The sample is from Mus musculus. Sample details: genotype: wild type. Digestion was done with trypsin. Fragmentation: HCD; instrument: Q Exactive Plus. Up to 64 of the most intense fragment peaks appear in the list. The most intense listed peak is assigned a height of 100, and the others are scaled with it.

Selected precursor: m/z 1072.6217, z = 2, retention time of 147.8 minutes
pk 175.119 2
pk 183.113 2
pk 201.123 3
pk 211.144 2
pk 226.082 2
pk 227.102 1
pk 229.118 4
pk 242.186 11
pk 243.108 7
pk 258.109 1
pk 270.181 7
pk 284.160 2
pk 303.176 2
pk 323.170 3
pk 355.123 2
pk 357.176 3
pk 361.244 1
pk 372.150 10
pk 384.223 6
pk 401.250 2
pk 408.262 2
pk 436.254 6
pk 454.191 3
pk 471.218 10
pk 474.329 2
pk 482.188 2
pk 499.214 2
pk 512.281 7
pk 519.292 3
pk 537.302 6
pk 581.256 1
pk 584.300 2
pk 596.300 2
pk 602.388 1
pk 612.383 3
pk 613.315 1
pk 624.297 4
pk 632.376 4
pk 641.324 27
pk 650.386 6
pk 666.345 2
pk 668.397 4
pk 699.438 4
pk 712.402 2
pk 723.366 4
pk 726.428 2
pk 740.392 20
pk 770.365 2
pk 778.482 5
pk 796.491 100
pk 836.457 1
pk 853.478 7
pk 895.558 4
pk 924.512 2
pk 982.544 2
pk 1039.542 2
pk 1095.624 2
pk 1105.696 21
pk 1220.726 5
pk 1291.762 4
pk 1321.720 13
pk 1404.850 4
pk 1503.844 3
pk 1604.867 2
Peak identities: y3 +TIK at 361.244, y4 +L at 474.329, y5 +Q at 602.388, y6 +P at 699.438, y7 +P at 796.491, y8 +V at 895.558, y10 +PL at 1105.696, y11 +D at 1220.726, y12 +A at 1291.762, y13 +L at 1404.850, b2 +[Carbamidomethyl]-LV at 270.181, b3 +N at 384.223, b4 +Q at 512.281, b5 +E at 641.324, b6 +V at 740.392, b7 +L at 853.478, b8 +A at 924.512, b9 +D at 1039.542, y7-H2O at 778.482, b5-NH3 at 624.297, b6-NH3 at 723.366, b7-NH3 at 836.457, a2 at 242.186, a6 at 712.402, internal EV-CO at 201.123, internal PL at 211.144, internal EV at 229.118, internal NQ at 243.108, internal QE at 258.109, internal PPQ at 323.170, internal QEV at 357.176, internal NQE at 372.150, internal PPQL at 436.254, internal VNQE at 471.218, internal PPQLT at 537.302, internal PLVPPQ at 632.376, internal PPQLTI at 650.386
Ranked matches:
- [Carbamidomethyl]-LVNQEVLADPLVPPQLTIK	medium, 75%
Neutral mass: 2143.229 Da